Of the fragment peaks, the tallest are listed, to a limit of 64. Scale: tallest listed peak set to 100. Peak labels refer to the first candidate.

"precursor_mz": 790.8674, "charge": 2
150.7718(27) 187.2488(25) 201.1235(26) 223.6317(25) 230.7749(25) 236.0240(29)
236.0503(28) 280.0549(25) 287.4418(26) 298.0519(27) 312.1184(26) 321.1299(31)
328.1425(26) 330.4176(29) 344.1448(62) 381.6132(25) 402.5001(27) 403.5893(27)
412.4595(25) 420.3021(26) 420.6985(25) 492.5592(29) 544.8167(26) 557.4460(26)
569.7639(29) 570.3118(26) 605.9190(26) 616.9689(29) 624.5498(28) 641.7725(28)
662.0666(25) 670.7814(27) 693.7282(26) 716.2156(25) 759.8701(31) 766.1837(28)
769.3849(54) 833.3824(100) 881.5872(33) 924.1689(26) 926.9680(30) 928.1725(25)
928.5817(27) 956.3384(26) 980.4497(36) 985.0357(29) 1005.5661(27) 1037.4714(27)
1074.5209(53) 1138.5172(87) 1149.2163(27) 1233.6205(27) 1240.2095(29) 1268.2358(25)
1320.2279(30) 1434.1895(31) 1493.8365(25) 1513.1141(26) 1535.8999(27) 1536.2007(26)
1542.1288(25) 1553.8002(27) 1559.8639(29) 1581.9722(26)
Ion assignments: [(833.3824, "y7"), (980.4497, "y8"), (1037.4714, "y9"), (1138.5172, "y10"), (569.7639, "y10^2"), (344.1448, "b3"), (769.3849, "y7-64"), (1074.5209, "y10-64"), (201.1235, "a2")]
Ranking:
1. VEDVTGFPEM(+15.99)LDGR - probable
Modifications: oxidation on M10
Formula: C67H105N17O25S
Calculated monoisotopic mass: 1579.7188 Da
Bond coverage: 5 of 13
Source protein: MGS-like domain-containing protein (CHLRE_12g537581v5, A0A2K3D597)
Position in protein: 127-140
Organism: Chlamydomonas reinhardtii
Observed mass: 1579.720 Da

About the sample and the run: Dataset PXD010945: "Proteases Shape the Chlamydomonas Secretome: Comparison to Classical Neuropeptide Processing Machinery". Organism: Chlamydomonas reinhardtii. The protein sample was treated with trypsin for digestion. Mass spectrometer: Orbitrap Fusion.